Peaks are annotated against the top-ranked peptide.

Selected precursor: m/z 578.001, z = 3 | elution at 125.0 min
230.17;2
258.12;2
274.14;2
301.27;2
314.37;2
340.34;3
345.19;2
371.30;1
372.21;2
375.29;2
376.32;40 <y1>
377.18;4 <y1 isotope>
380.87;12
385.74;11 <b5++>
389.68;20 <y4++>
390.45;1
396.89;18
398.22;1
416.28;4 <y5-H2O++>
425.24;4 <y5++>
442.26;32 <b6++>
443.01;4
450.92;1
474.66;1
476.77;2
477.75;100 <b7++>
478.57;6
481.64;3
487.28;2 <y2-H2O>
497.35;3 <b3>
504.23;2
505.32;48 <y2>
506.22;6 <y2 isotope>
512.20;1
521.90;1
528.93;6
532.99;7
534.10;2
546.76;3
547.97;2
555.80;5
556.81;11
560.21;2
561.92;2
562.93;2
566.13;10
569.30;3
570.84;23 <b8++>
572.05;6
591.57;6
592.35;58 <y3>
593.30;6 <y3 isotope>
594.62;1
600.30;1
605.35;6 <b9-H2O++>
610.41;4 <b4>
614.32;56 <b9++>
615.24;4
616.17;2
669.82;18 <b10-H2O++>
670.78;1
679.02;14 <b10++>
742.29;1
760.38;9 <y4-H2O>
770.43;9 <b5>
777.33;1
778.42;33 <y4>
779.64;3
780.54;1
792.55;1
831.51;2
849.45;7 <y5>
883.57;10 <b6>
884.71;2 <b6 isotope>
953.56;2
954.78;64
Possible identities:
#1 [+229.1629]-APVLC[+57.0215]LAWSEK[+229.1629] (prob. 0.99)
PTMs: a TMT 6/10/11-plex tag on the N-terminus, carbamidomethylation on C5 and a TMT 6/10/11-plex tag on K11 | Formula: C74[13C]8H132N16[15N]2O20S | Calculated monoisotopic mass: 1730.9795 Da | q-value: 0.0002 | Protein match: WD-40 repeat protein (PAPYR_7682, A0ABQ8UCF2) | Location: 223-233 | Species: Paratrimastix pyriformis | Order not fixed by the main ion series: A1-V3

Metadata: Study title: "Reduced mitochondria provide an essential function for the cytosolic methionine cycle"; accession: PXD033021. The analysed material came from Paratrimastix pyriformis. Conditions of this sample: material: cells; tmt channels: differential centrifugation subcellular fractions (LOPIT). Peptides were generated by digestion with trypsin. Fragmentation by CID; spectra measured on Orbitrap Fusion. MS2 resolution: low (0.5 m/z tolerance).